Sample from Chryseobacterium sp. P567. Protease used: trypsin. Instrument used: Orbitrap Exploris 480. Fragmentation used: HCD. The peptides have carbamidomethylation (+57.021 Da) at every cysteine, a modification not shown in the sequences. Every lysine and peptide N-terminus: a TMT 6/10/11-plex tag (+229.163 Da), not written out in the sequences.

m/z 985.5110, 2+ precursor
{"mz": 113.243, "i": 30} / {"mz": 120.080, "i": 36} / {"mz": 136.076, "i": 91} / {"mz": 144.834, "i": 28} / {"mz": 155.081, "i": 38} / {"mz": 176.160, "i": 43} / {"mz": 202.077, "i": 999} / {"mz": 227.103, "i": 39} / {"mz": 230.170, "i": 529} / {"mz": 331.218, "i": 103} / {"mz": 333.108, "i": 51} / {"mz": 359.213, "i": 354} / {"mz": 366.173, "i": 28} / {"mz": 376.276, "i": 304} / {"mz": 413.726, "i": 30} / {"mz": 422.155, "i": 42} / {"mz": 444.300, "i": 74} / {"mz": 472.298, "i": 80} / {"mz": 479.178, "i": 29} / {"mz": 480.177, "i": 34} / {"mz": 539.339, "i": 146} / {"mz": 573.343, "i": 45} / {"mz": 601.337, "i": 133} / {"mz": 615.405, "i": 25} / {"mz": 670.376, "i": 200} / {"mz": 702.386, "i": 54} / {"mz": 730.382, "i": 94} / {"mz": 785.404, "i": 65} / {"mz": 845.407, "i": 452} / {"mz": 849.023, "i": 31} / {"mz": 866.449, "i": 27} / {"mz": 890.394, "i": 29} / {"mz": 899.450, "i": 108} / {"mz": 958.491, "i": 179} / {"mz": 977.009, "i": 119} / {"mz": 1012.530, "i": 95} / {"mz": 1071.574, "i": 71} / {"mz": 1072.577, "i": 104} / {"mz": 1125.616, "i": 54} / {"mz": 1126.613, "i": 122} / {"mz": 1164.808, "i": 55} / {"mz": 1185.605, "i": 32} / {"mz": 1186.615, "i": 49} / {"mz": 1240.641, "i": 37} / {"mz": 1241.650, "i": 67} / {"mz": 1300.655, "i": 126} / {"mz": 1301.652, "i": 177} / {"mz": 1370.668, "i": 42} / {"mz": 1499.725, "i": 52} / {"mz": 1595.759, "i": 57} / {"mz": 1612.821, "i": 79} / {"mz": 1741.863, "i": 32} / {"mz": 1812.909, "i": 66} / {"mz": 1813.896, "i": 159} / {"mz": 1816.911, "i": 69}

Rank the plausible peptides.
EIEEDILNDMYK
P(correct): 99%

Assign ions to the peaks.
{"imm Y": 136.076, "intact tag": 230.170, "a_1": 331.218, "b_1": 359.213, "y_1": 376.276, "a_2": 444.300, "b_2": 472.298, "y_2": 539.339, "a_3": 573.343, "b_3": 601.337, "y_3": 670.376, "a_4": 702.386, "b_4": 730.382, "y_4": 785.404, "b_5": 845.407, "y_5": 899.450, "b_6": 958.491, "y_6": 1012.530, "b_7": 1071.574, "y_7": 1125.616, "y_8": 1240.641, "b_9": 1300.655, "b_9 iso1": 1301.652}

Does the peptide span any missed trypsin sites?
The peptide contains none.

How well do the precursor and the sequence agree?
The calculated m/z equals 985.5133; accordingly, the error equals -2.3 ppm.